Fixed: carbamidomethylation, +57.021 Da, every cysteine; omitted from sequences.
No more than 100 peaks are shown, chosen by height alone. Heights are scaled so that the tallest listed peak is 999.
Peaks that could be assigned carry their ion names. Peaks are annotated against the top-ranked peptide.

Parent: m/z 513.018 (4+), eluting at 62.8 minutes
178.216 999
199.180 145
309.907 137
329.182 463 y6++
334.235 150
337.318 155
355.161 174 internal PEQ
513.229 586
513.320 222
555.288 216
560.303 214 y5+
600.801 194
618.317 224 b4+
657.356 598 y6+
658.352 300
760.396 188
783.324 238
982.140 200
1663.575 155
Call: K[+114.0429]MPFTEKIMATPEQVGK
Chance of being right: 40%
Also possible: KMPFTEK[+114.0429]IMATPEQVGK, probability 20%; something else, probability 40%

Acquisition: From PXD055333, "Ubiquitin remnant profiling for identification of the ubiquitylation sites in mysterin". The biological material was derived from Homo sapiens. Conditions of this sample: strain: HEK293T; material: cells; genotype: mysterin RING finger and ATPase mutant (H4014N/K2426A/K2775A) overexpression; extract: K-ε-GG ubiquitin remnant peptide enrichment. The sample was digested using trypsin. Which instrument and fragmentation? Orbitrap Fusion Lumos and HCD.